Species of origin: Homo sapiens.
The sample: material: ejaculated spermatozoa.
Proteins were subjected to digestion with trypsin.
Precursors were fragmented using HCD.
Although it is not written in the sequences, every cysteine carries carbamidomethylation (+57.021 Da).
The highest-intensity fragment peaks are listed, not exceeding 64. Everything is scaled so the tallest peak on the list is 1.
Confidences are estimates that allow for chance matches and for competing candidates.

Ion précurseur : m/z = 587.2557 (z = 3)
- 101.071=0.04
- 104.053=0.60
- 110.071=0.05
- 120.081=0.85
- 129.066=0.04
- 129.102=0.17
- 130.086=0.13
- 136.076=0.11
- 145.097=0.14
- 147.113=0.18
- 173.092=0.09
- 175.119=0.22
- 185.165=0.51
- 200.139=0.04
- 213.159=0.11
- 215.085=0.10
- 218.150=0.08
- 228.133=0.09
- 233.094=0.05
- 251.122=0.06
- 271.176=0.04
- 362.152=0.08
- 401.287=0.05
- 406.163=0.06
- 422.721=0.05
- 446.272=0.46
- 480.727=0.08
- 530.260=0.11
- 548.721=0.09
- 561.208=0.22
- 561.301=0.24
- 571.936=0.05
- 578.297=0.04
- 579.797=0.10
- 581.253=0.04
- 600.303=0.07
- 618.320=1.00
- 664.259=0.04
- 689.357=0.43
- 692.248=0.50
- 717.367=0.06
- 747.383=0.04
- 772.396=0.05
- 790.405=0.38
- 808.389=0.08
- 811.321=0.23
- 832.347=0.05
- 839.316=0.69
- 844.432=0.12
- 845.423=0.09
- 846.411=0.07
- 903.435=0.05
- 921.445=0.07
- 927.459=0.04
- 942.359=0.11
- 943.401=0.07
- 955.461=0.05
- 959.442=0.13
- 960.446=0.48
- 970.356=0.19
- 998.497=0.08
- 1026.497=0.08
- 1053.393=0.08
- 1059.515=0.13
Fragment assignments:
mz,ion
175.119,y1
446.272,y4
561.301,y5
618.320,y6
689.357,y7
790.405,y8
921.445,y9
561.208,b4
692.248,b5
839.316,b6
970.356,b7
271.176,y2-NH3
772.396,y8-H2O
903.435,y9-H2O
1053.393,b8-H2O
811.321,a6
942.359,a7
581.253,prec-H2O+++
101.071,AG-CO internal
129.066,AG internal
145.097,TA-CO internal
173.092,TA internal
215.085,MT-H2O internal
233.094,MT internal
104.053,imm M
120.081,imm F
Interpretation: CRDEMFMTAGN[Deamidated]GTIR (very high)
PTMs: deamidation on N11
Elemental formula: C70H114N22O25S3
Precursor error: -2.0 ppm
Backbone bonds with an ion: 9 of 14
Species: Homo sapiens
Order taken from the database: C1-E4, G12-I14